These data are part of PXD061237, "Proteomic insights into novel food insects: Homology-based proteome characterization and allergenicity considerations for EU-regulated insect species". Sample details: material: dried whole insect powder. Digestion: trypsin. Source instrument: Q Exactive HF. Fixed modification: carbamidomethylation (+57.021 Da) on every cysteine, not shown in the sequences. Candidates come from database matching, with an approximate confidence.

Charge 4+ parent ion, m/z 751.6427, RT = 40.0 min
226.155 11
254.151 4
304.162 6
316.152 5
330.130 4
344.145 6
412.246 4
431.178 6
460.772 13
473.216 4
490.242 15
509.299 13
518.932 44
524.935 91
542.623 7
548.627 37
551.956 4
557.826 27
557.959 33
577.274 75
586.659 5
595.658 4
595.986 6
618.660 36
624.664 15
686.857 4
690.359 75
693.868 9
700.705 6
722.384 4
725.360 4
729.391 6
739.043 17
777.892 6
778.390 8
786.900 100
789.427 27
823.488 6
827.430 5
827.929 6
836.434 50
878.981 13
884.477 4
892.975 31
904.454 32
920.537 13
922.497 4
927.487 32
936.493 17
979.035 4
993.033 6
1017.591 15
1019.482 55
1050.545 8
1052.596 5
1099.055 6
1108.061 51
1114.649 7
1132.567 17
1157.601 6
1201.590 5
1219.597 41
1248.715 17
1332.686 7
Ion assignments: y2+ at 304.162 | y3+ at 490.242 | y4+ at 577.274 | y5+ at 690.359 | y6+ at 789.427 | y7+ at 904.454 | y8+ at 1019.482 | y9+ at 1132.567 | y10+ at 1219.597 | y11+ at 1332.686 | b7+ at 725.360 | b13++ at 693.868 | b14++ at 729.391 | b15++ at 786.900 | b15+++ at 524.935 | b16++ at 836.434 | b16+++ at 557.959 | b17++ at 892.975 | b17+++ at 595.658 | b18++ at 936.493 | b18+++ at 624.664 | b19++ at 993.033 | b20++ at 1050.545 | b20+++ at 700.705 | b21++ at 1108.061 | b21+++ at 739.043 | b22++ at 1157.601 | y3-NH3+ at 473.216 | y10-H2O+ at 1201.590 | b15-H2O++ at 777.892 | b15-NH3++ at 778.390 | b16-H2O++ at 827.430 | b16-NH3++ at 827.929 | b18-H2O++ at 927.487 | b21-H2O++ at 1099.055 | internal SLD at 316.152 | internal DDV at 330.130 | internal LDD at 344.145 | internal SLDD at 431.178
Proposed peptides:
1) EAAARPEGLRPTHADVISLDDVISWER	99%
Molecular formula: C130H207N39O43
Monoisotopic mass: 3002.5210 Da
Mass error: +6.9 ppm
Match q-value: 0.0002
From protein: Juvenile hormone binding protein (Q94607)
Neutral mass: 3002.542 Da
Order not shown by the fragments: E1-E7, G8-H13, E26-R27